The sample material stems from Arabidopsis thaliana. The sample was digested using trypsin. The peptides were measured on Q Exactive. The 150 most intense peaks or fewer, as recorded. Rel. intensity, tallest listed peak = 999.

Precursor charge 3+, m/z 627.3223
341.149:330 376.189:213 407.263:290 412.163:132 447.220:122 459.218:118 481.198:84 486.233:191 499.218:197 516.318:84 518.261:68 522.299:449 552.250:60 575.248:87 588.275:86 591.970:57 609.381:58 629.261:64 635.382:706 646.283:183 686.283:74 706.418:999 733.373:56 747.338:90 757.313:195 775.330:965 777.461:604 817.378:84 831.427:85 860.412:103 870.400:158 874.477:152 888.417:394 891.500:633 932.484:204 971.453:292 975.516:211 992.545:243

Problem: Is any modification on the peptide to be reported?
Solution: No reportable modification.

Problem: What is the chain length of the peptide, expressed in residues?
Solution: It contains 17 residues.

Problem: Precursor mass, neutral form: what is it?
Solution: 1878.945 Da, the result of (m/z minus 1.00728) times 3.

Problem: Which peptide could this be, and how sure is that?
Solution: APDQSFELTNAAIDFLK (0.99)

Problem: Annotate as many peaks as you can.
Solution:
y3 407.263
y4 522.299
y5 635.382
y6 706.418
y7 777.461
y8 891.500
y9 992.545
b5 499.218
b6 646.283
b7 775.330
b8 888.417
y8-NH3 874.477
y9-NH3 975.516
b6-NH3 629.261
b7-H2O 757.313
b8-H2O 870.400
b9-H2O 971.453
a7 747.338
int. PDQ 341.149
int. IDF 376.189
int. PDQSF 575.248

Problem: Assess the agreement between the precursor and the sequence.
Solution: With a calculated m/z of 627.3194, the error comes to +4.6 ppm.